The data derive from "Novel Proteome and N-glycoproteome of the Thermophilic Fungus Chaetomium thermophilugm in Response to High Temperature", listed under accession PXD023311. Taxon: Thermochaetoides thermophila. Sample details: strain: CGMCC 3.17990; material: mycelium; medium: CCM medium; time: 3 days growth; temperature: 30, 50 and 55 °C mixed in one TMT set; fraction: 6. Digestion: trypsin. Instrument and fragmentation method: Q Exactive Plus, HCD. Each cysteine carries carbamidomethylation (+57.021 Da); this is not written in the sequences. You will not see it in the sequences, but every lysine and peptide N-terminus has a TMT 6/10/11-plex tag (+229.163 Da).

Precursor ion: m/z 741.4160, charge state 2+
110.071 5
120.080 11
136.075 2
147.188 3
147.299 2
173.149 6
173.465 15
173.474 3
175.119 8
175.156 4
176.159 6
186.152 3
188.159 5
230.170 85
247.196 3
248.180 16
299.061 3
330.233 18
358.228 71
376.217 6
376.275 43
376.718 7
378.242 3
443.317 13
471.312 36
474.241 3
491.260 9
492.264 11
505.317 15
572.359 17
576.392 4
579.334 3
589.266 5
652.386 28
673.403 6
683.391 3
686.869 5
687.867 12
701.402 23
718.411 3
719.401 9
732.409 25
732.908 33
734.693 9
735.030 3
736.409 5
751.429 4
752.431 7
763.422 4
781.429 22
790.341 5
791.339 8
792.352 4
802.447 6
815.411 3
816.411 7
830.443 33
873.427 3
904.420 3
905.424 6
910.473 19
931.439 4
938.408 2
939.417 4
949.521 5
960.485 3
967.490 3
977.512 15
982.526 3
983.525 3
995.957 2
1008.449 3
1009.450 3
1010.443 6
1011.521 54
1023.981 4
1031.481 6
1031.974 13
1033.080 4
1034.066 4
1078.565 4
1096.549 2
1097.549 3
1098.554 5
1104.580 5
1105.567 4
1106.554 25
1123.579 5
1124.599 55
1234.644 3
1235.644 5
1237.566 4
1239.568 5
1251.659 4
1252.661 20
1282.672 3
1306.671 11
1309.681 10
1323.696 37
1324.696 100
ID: QITEEFEK (prob. 99%)
PTMs: only the fixed ones
Formula: C61[13C]8H110N12[15N]2O21
Precursor mass error: -0.3 ppm
Protein match: General negative regulator of transcription subunit (CTHT_0046170, G0S9K1)
Taxon: Chaetomium thermophilum
Observed mass: 1480.817 Da
Peak identities: 120.080 is imm. F, 230.170 is intact tag, 330.233 is a1, 358.228 is b1, 376.275 is y1, 443.317 is a2, 471.312 is b2, 505.317 is y2, 572.359 is b3, 652.386 is y3, 673.403 is a4, 683.391 is b4-H2O, 701.402 is b4, 732.409 is precursor-H2O^2+, 732.908 is precursor-NH3^2+, 763.422 is y4-H2O, 781.429 is y4, 802.447 is a5, 830.443 is b5, 910.473 is y5, 949.521 is a6, 960.485 is b6-NH3, 977.512 is b6, 1011.521 is y6, 1078.565 is a7, 1106.554 is b7, 1124.599 is y7